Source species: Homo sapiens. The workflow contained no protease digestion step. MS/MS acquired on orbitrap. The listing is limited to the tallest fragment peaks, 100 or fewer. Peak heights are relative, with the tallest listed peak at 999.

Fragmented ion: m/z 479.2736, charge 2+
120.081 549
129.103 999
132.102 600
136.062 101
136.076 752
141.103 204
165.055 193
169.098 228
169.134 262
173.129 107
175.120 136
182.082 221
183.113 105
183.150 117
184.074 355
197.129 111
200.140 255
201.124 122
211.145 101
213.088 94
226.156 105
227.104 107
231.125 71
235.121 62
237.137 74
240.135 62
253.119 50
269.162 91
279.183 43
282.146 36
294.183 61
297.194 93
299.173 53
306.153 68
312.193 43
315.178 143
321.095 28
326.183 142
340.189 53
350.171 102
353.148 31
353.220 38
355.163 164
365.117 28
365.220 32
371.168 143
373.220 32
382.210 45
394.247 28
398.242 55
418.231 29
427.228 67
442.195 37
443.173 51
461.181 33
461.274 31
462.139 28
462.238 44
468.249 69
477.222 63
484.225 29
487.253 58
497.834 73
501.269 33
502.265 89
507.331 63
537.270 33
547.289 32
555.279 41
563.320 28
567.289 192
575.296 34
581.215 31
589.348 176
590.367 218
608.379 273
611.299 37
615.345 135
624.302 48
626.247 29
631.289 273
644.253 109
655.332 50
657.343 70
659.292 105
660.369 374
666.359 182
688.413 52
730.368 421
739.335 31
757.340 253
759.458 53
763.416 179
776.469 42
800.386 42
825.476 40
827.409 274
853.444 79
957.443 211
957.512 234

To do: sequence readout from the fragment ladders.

A neutral mass of 956.533 Da follows from the precursor at m/z 479.2736 with charge 2+.

y fragments, read from the C-terminus, starting with one water and one proton (19.018):
y1 182.082: +163.064 = Y
y2 253.119: +71.037 = A
y3 350.171: +97.052 = P
From the final y ion to the full peptide (MH+): 607.37 = an unassigned stretch

b ions in order from the N-terminus, measured from a proton (1.007):
b2 226.156: +225.149 = possibly K + P
b3 297.194: +71.038 = A
b4 394.247: +97.053 = P
b5 507.331: +113.084 = L/I
b6 608.379: +101.048 = T
b8 776.469: +168.090 = possibly A + P
Gap from the last b ion to MH+ - H2O: 163.06 = Y

From these steps alone: (225.149 Da)APLTPAY. I and L are not distinguished.

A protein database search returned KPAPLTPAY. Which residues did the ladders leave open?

Gap 225.149 -> KP (225.148)
Peptide mass: 956.533 Da (calculated).

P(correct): 99%
Explained peaks: 182.082 (y1); 253.119 (y2); 350.171 (y3); 226.156 (b2); 297.194 (b3); 394.247 (b4); 507.331 (b5); 608.379 (b6); 353.220 (b7^2); 776.469 (b8); 279.183 (b3-H2O); 590.367 (b6-H2O); 136.076 (immonium Y)